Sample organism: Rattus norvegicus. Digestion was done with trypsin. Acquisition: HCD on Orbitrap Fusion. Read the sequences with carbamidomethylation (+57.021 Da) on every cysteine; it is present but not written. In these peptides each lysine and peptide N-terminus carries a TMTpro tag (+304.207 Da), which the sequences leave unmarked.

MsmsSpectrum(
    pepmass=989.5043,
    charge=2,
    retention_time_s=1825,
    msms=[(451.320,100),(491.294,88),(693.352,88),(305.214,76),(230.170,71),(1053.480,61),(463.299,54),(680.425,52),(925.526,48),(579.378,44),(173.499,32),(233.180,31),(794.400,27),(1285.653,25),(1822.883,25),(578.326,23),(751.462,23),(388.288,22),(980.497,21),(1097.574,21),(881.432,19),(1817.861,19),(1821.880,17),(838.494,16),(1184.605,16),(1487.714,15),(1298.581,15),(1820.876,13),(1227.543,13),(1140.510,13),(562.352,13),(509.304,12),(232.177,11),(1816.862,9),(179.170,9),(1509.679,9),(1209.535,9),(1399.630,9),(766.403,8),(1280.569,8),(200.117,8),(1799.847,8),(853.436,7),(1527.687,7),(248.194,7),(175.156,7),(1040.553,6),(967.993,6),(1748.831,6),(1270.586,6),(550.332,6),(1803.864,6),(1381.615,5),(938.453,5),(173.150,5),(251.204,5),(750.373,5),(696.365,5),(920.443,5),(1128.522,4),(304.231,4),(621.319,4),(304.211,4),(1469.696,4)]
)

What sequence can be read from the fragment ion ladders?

Taking the precursor at m/z 989.5043 with its charge of 2+, we get a neutral mass of 1976.994 Da.

The y series is read from the C-terminus and starts from water plus a proton (19.018):
y1 451.320: +432.302 = K(+304.21)
y2 579.378: +128.058 = Q
y3 680.425: +101.047 = T
y4 751.462: +71.037 = A
y5 838.494: +87.032 = S
y6 925.526: +87.032 = S
y7 1040.553: +115.027 = D
y8 1097.574: +57.021 = G
y9 1184.605: +87.031 = S
y10 1285.653: +101.048 = T
y12 1487.714: +202.061 = maybe A + M, or D + S; order not shown
MH+ exceeds the last y ion by 490.29, corresponding to W with the terminal +304.21

b ions in order from the N-terminus, measured from a proton (1.007):
b1 491.294: +490.287 = W with the terminal +304.21
b2 578.326: +87.032 = S
b3 693.352: +115.026 = D
b4 794.400: +101.048 = T
b5 881.432: +87.032 = S
b6 938.453: +57.021 = G
b7 1053.480: +115.027 = D
b8 1140.510: +87.030 = S
b9 1227.543: +87.033 = S
b10 1298.581: +71.038 = A
b11 1399.630: +101.049 = T
b12 1527.687: +128.057 = Q
From the final b ion to the full peptide (MH+, water subtracted): 432.30 = K(+304.21)

WSDTSGDSSATQK matches; calculated mass 1976.994 Da.

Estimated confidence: secure
Ion assignments:
  451.320 y1
  491.294 b1
  693.352 b3
  305.214 intact tag
  1053.480 b7
  463.299 a1
  680.425 y3
  925.526 y6
  579.378 y2
  794.400 b4
  1285.653 y10
  578.326 b2
  751.462 y4
  980.497 parent-H2O++
  1097.574 y8
  881.432 b5
  838.494 y5
  1184.605 y9
  1487.714 y12
  1298.581 b10
  1227.543 b9
  1140.510 b8
  562.352 y2-NH3
  1509.679 b12-H2O
  1209.535 b9-H2O
  1399.630 b11
  766.403 a4
  1280.569 b10-H2O
  853.436 a5
  1527.687 b12
  1040.553 y7
  1270.586 a10
  550.332 a2
  1381.615 b11-H2O
  938.453 b6
  920.443 b6-H2O
  1469.696 y12-H2O